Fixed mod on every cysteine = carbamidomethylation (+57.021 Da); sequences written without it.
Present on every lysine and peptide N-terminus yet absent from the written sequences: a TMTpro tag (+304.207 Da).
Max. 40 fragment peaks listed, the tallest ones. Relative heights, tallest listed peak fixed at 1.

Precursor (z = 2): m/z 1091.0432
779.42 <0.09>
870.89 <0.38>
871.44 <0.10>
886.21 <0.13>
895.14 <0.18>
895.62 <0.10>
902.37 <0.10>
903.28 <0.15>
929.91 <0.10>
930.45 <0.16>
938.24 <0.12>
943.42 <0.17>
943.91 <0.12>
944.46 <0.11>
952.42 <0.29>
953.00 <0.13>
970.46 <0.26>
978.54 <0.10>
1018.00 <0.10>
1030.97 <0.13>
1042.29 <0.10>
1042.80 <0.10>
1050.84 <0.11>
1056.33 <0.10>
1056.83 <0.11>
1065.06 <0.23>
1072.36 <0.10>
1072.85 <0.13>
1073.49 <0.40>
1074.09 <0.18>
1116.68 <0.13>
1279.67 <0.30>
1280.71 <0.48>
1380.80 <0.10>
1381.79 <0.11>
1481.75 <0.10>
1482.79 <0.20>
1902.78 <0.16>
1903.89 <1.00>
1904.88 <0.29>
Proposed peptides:
1. IQWVVDAYTTSNGYPY (confidence 90%)
Modifications: only the fixed ones | Elemental formula: C96[13C]7H146N20[15N]2O30 | Monoisotopic mass: 2180.0751 Da | Intensity explained: 16% | Bond coverage: 6 of 15 | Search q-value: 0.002 | Protein: UPF0182 protein KY5_5326 (KY5_5326, A0A291QFT9) | Protein positions: 589-604 | Organism: Streptomyces formicae | Neutral mass: 2180.072 Da | Specificity: one end was not made by the enzyme | Order taken from the database: I1-V5, D6-A7, S11-Y14, P15-Y16
Ions assigned:
779.42 <0.09> = ?
870.89 <0.38> = ?
871.44 <0.10> = ?
886.21 <0.13> = ?
895.14 <0.18> = ?
895.62 <0.10> = ?
902.37 <0.10> = y(8)
903.28 <0.15> = ?
929.91 <0.10> = ?
930.45 <0.16> = b(5)
938.24 <0.12> = ?
943.42 <0.17> = ?
943.91 <0.12> = ?
944.46 <0.11> = ?
952.42 <0.29> = ?
953.00 <0.13> = ?
970.46 <0.26> = ?
978.54 <0.10> = ?
1018.00 <0.10> = ?
1030.97 <0.13> = ?
1042.29 <0.10> = ?
1042.80 <0.10> = ?
1050.84 <0.11> = ?
1056.33 <0.10> = ?
1056.83 <0.11> = ?
1065.06 <0.23> = ?
1072.36 <0.10> = ?
1072.85 <0.13> = ?
1073.49 <0.40> = ?
1074.09 <0.18> = ?
1116.68 <0.13> = b(7)
1279.67 <0.30> = b(8)
1280.71 <0.48> = ?
1380.80 <0.10> = b(9)
1381.79 <0.11> = b(9) M+1
1481.75 <0.10> = b(10)
1482.79 <0.20> = ?
1902.78 <0.16> = b(14)
1903.89 <1.00> = ?
1904.88 <0.29> = ?

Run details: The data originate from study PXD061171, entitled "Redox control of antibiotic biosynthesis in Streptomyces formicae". The sample was prepared from Streptomyces formicae. Conditions of this sample: material: whole-cell biomass; medium: SFM agar; time: 5 days growth. Cleaved with trypsin. Fragmentation: CID; instrument: Orbitrap Eclipse. Expect fragment mass errors of up to 0.5 m/z.